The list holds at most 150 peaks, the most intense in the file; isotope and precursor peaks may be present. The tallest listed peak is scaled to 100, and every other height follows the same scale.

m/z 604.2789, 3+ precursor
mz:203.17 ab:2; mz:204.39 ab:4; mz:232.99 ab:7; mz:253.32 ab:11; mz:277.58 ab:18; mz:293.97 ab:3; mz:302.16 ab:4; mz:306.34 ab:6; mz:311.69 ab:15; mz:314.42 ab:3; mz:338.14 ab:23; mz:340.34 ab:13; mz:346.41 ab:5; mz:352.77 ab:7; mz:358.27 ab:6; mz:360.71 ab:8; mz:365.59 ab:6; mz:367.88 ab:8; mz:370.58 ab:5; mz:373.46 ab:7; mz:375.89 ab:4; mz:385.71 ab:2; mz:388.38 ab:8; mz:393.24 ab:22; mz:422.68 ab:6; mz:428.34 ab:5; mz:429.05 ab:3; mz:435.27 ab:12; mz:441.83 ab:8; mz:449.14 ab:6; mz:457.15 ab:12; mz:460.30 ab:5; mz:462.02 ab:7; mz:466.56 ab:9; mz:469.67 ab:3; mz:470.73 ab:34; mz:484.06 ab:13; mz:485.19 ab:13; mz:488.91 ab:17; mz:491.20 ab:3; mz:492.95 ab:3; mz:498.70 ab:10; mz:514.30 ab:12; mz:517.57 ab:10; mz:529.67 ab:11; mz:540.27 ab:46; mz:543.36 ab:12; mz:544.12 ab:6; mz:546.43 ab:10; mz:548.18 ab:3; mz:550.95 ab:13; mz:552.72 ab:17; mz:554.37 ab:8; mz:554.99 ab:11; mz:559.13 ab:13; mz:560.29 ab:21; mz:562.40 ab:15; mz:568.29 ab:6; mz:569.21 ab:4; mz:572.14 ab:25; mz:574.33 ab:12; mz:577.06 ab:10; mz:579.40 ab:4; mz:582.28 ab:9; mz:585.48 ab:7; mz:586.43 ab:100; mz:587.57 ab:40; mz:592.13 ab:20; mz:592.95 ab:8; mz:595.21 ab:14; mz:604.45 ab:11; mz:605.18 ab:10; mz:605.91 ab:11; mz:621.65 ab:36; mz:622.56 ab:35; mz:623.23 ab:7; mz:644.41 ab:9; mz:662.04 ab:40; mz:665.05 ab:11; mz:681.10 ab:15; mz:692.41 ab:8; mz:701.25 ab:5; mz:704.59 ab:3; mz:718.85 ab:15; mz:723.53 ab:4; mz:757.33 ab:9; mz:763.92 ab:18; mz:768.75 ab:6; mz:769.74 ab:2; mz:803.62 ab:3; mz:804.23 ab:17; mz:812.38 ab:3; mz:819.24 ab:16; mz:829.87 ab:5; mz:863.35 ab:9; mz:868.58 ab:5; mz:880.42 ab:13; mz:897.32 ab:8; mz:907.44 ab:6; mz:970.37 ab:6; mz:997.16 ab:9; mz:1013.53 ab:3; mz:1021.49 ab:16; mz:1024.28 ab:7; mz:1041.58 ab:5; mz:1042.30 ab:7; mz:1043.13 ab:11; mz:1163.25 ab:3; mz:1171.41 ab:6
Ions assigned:
- 311.69: y5++
- 586.43: b11-H2O++
- 595.21: b11++ or y10-H2O++
- 662.04: y11++
- 701.25: b7+
- 718.85: y12++
- 868.58: y7+
Putative peptide: ESTGNDPLEVFEQAM[Oxidation]K (prob. 0.95)
Calculated mass: 1809.8091 Da
Precursor mass error: +3.2 ppm
Explained intensity: 16%
Cleavages seen: 5 of 15
Protein: Small ribosomal subunit protein uS7 (rpsG, A0A2T5IPA7)
Location: 52-67
Species: Trichococcus patagoniensis
Residues the ladder does not order: E1-G4, D6-P7, L8-E9, V10-F11, E12-K16

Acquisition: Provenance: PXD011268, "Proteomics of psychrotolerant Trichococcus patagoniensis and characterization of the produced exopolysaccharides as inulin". Organism of origin: Trichococcus patagoniensis. Cleavage enzyme: trypsin. Instrument: LTQ Orbitrap, CID. Fragment masses are of low resolution, good to about 0.5 m/z.